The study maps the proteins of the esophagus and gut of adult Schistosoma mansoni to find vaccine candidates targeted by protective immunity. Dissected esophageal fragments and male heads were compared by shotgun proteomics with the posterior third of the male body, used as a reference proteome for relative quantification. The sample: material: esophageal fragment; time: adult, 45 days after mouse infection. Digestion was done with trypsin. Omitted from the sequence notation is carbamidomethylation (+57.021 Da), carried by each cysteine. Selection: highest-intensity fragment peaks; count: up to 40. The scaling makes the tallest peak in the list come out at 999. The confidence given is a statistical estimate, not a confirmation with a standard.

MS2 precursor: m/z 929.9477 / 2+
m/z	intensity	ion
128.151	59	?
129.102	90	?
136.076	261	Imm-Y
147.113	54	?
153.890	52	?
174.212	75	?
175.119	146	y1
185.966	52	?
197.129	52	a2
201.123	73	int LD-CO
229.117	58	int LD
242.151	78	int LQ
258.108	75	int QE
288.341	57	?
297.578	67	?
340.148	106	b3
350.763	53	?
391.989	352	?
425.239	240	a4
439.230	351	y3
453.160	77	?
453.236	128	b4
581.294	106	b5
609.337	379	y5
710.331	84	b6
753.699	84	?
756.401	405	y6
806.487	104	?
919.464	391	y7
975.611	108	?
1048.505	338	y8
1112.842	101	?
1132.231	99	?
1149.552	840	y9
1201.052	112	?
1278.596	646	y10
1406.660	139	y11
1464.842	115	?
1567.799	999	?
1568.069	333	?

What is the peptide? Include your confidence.
1. [Gln->pyro-Glu]-QLDLQETEYFGLTYR, 99%

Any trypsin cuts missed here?
None.

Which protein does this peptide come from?
SPRY domain containing protein (A0A3Q0KUE6), residues 131 to 145; it is shared, with other genes numbering 2.

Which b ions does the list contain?
b3, b4, b5 and b6.

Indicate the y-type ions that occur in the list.
y1, y3, y5, y6, y7, y8, y9, y10 and y11.